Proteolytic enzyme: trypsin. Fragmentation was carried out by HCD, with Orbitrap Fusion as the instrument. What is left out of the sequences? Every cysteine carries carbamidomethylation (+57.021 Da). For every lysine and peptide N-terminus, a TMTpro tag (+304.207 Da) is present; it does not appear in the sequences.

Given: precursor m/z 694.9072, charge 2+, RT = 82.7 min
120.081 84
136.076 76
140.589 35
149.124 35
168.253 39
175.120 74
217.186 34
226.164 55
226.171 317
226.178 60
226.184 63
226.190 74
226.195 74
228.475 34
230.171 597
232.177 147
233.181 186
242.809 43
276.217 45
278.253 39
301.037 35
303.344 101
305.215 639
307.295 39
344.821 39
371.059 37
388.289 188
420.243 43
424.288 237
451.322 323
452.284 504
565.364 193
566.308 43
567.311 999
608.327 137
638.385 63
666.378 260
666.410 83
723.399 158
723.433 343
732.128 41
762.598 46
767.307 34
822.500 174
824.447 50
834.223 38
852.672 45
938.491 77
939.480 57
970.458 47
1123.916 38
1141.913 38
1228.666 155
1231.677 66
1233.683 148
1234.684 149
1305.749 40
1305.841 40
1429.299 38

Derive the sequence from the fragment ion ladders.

The 2+ precursor ion, m/z 694.9072, has neutral mass 1387.800 Da.

y-ion series, C-terminus onward, starting at 19.018 (water plus a proton):
y1 451.322: +432.304 = K(+304.21)
y2 565.364: +114.042 = N
y3 666.410: +101.046 = T
y4 723.433: +57.023 = G
y5 822.500: +99.067 = V
Last y ion to MH+: 566.31 = possibly D + F, or M + M, after taking off the terminal +304.21 (order not shown)

For the b series, read from the N-terminus and start from a proton (1.007):
b1 452.284: +451.277 = F with the terminal +304.21
b2 567.311: +115.027 = D
b3 666.378: +99.067 = V
b4 723.399: +57.021 = G
b5 824.447: +101.048 = T
b6 938.491: +114.044 = N
Delta mass, final b ion to full peptide (MH+ minus water): 432.31 = K(+304.21)

The matching peptide is FDVGTNK; 1387.796 Da is its calculated mass.

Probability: 0.99
Peak assignments: 120.081 immonium F, 305.215 tag ion, 424.288 a1, 451.322 y1, 452.284 b1, 565.364 y2, 567.311 b2, 638.385 a3, 666.378 b3, 666.410 y3, 723.399 b4, 723.433 y4, 822.500 y5, 824.447 b5, 938.491 b6